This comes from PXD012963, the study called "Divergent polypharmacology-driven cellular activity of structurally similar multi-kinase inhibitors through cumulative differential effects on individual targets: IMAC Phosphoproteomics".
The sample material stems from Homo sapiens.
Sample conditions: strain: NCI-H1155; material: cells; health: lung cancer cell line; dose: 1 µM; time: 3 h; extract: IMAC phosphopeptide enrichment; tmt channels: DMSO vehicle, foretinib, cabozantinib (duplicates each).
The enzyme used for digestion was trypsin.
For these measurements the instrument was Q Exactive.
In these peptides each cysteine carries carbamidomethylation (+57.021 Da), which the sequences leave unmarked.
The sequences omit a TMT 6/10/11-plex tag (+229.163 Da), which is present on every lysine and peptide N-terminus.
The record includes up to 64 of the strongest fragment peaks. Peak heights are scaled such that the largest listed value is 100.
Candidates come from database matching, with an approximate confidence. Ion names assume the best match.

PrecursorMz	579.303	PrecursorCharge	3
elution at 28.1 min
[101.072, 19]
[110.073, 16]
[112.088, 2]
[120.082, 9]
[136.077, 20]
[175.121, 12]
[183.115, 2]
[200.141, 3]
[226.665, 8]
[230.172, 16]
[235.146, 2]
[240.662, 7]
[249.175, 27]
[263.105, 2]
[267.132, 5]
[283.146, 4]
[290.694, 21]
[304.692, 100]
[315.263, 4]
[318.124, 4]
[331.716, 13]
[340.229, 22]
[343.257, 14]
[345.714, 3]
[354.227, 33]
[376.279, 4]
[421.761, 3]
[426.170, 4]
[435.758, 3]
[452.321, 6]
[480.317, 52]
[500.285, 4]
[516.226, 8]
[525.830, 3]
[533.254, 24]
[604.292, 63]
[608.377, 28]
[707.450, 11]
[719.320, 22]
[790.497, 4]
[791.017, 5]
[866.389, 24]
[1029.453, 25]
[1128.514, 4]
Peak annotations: 175.12 = y1+ +R | 533.25 = y4+ +PTC | 267.13 = y4++ | 604.29 = y5+ +A | 719.32 = y6+ +D | 866.39 = y7+ +F | 1029.45 = y8+ +Y | 1128.51 = y9+ +V | 343.26 = b1+ +L | 480.32 = b2+ +H | 240.66 = b2++ | 608.38 = b3+ +Q | 304.69 = b3++ | 707.45 = b4+ +V | 354.23 = b4++ | 435.76 = b5++ +Y | 318.12 = y2-NH3+ | 516.23 = y4-NH3+ | 345.71 = b4-NH3++ | 500.29 = b6-H2O++ | 315.26 = a1+ | 452.32 = a2+ | 263.11 = internal FD | 426.17 = internal YFD | 101.07 = Q immonium | 110.07 = H immonium | 112.09 = R-NH3 immonium | 120.08 = F immonium | 136.08 = Y immonium | 230.17 = tag ion
Peptide call: LHQVYFDAPTCR [near certain, 99%]
Elemental formula: C75[13C]4H119N20[15N]O21S; Explained intensity: 82%; Order not fixed by the main ion series: P9-C11